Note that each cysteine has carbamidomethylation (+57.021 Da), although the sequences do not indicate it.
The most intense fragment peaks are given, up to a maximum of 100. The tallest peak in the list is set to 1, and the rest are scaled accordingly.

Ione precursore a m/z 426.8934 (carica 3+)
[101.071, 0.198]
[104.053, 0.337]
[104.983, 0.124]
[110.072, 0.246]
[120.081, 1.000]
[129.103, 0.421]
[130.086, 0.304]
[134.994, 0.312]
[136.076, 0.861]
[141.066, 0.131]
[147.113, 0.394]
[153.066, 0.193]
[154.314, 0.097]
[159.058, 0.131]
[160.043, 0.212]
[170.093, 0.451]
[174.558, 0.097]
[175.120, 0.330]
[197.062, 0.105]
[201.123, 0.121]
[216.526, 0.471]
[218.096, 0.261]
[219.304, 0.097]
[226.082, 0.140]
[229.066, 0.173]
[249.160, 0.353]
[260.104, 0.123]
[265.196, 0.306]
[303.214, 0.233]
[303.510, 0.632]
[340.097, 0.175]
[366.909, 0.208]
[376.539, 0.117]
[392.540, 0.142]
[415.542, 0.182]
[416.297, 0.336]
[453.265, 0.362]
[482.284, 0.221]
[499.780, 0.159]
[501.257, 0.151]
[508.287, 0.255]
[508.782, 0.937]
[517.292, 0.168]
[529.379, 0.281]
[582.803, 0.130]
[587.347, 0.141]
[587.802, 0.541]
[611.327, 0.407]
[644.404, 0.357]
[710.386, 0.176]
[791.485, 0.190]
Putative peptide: NMQNFDLLRK
Confidence: very high
Molecular formula: C55H91N17O16S
Bond coverage: 9 of 9
Measured neutral mass: 1277.658 Da
Residues the ladder does not order: none
Peak assignments:
120.081	Imm-F
508.782	y(8)-NH3++
129.103	y(1)-H2O
147.113	y(1)
453.265	y(7)++
644.404	y(5)
104.053	Imm-M
416.297	y(3)
265.196	y(4)++
130.086	y(1)-NH3
529.379	y(4)
218.096	a(2)
508.287	y(8)-H2O++
303.214	y(2)
101.071	Imm-Q
791.485	y(6)
229.066	b(2)-NH3
517.292	y(8)++
582.803	y(9)++
260.104	MQ internal

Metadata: In terms of species, the sample is from Cohnella sp. The sample: strain: 56 VKM B-36720; genome: JAZDQE000000000; material: culture supernatant (secretome); extract: in-gel tryptic digest. Peptides were generated by digestion with trypsin. Spectra from Q Exactive HF, fragmentation method HCD.